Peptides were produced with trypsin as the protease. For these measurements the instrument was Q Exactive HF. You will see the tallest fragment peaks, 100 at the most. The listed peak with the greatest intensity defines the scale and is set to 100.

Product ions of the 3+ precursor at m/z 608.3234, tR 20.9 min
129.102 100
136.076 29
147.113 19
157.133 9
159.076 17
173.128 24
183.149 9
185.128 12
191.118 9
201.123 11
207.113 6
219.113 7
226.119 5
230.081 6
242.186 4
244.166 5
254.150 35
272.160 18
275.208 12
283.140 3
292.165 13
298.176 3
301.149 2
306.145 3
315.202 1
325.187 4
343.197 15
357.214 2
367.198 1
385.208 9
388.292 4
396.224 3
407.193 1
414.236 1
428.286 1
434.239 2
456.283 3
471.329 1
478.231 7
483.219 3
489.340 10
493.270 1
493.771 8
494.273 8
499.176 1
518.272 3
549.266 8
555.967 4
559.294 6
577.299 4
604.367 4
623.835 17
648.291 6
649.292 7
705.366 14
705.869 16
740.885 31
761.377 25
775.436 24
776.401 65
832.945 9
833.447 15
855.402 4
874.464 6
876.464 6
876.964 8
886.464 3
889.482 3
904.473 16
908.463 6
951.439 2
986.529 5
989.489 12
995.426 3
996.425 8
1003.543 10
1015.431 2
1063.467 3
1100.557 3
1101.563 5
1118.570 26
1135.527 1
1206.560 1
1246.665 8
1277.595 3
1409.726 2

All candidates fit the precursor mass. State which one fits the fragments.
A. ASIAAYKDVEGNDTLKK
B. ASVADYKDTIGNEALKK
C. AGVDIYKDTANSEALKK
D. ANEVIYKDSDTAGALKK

Candidate A, ASIAAYKDVEGNDTLKK. Matching the b and y ions to the spectrum gives 22 for A, 7 for B, 4 for C and 5 for D.

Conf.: 99%
Fragment assignments:
| m/z | ion |
|---|---|
| 129.102 | y1-H2O |
| 136.076 | imm(Y) |
| 147.113 | y1 |
| 157.133 | internal IA-CO |
| 159.076 | b2 |
| 173.128 | internal SI-CO |
| 185.128 | internal IA |
| 201.123 | internal SI |
| 242.186 | internal LK |
| 244.166 | a3 |
| 254.150 | b3-H2O |
| 272.160 | b3 |
| 275.208 | y2 |
| 292.165 | internal YK |
| 306.145 | internal AAY |
| 315.202 | a4 |
| 325.187 | b4-H2O |
| 343.197 | b4 |
| 388.292 | y3 |
| 396.224 | b5-H2O |
| 407.193 | internal YKD |
| 414.236 | b5 |
| 434.239 | internal AAYK |
| 471.329 | y4-H2O |
| 478.231 | internal AYKD |
| 489.340 | y4 |
| 493.270 | y9-H2O 2+ |
| 577.299 | b6 |
| 604.367 | y5 |
| 623.835 | y11 2+ |
| 705.366 | y12 2+ |
| 705.869 | y12 2+ M+1 |
| 740.885 | y13 2+ |
| 775.436 | y7 |
| 776.401 | y14 2+ |
| 832.945 | y15 2+ |
| 833.447 | y15 2+ M+1 |
| 876.464 | y16 2+ |
| 876.964 | y16 2+ M+1 |
| 886.464 | y8-H2O |
| 904.473 | y8 |
| 1003.543 | y9 |
| 1100.557 | y10-H2O |
| 1118.570 | y10 |
| 1246.665 | y11 |
| 1409.726 | y12 |